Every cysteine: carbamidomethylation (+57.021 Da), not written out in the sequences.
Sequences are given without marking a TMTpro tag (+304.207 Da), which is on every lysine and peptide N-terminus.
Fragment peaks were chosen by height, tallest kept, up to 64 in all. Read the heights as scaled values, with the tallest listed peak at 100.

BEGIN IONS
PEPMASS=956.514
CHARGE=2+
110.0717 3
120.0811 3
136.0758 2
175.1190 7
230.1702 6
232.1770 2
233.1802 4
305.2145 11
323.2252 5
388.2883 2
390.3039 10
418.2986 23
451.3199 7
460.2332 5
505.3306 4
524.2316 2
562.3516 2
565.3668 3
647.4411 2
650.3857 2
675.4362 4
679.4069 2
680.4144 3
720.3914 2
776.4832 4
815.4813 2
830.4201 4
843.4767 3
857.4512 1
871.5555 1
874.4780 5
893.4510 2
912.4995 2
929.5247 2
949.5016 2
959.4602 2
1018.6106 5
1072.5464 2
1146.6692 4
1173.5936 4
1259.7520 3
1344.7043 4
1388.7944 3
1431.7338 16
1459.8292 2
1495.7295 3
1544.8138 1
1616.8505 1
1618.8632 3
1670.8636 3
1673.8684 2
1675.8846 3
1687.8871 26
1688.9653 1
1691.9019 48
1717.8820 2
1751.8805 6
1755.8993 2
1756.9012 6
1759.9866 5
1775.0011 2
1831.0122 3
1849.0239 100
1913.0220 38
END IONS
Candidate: ISGLTLEQLEAM[Oxidation]MR 0.50; else ISGLTLEQLEAMM[Oxidation]R 0.45
The fragments leave the site open.
Neutral mass: 1911.013 Da
Fragment annotation (best match): y1 (175.1190); intact tag (305.2145); a1 (390.3039); b1 (418.2986); y4-CH4SO (460.2332); b2 (505.3306); y4 (524.2316); b3 (562.3516); a4 (647.4411); b4 (675.4362); b5 (776.4832); y7-CH4SO (830.4201); b6-H2O (871.5555); y8-CH4SO (959.4602); b7 (1018.6106); y9-CH4SO (1072.5464); b8 (1146.6692); y10-CH4SO (1173.5936); b9 (1259.7520); b10 (1388.7944); b11 (1459.8292)

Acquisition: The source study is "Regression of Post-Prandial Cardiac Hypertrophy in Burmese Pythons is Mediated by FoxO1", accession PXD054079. The sample is from Python bivittatus. Conditions of this sample: material: heart ventricle tissue; mixed: pooled feeding timepoints (TMT multiplex). Peptides were produced with trypsin as the protease. Spectra were acquired on Q Exactive HF-X. Fragments with a clear isotope pattern were recalculated as singly charged ions.